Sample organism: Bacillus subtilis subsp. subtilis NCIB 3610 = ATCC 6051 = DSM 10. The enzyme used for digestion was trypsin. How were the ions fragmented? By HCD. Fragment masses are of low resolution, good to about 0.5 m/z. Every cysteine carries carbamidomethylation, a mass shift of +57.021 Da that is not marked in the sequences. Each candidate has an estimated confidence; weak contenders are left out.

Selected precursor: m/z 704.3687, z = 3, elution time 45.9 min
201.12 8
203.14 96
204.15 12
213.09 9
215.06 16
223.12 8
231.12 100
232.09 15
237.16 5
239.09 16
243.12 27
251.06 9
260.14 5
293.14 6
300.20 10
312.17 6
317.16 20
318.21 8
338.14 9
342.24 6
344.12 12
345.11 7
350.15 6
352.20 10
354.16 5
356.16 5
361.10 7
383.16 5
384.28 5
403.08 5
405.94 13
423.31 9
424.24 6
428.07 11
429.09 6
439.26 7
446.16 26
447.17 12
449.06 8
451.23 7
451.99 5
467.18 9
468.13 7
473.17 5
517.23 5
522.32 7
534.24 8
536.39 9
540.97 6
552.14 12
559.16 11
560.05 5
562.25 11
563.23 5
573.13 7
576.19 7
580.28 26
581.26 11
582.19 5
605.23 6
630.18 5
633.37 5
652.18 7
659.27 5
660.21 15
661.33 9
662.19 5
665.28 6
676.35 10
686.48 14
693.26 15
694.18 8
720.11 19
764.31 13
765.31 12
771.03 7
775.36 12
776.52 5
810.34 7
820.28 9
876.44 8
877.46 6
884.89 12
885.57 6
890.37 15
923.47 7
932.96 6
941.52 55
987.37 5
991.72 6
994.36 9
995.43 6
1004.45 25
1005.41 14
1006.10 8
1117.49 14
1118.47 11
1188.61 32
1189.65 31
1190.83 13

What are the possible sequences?
  TELEVTHIAINDDTIEGLK, probability 0.99

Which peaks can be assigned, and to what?
a2 (203.14), b2-H2O (213.09), b2 (231.12), y2-NH3 (243.12), y2 (260.14), y3 (317.16), b3 (344.12), b7(2+) (405.94), y4 (446.16), b4 (473.17), y10(2+) or y5 (559.16), y13(2+) (720.11), y7 (775.36), y7 isotope (776.52), b7 (810.34), y16(2+) (884.89), y8 (890.37), b8 (923.47), y9-NH3 (987.37), b9 (994.36), b9 isotope (995.43), y9 (1004.45), y10 (1117.49), y10 isotope (1118.47), y11 (1188.61)

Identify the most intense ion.
At m/z 231.12: b2, corresponding to the first 2 residues (TE), charge 1+.

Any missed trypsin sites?
Zero.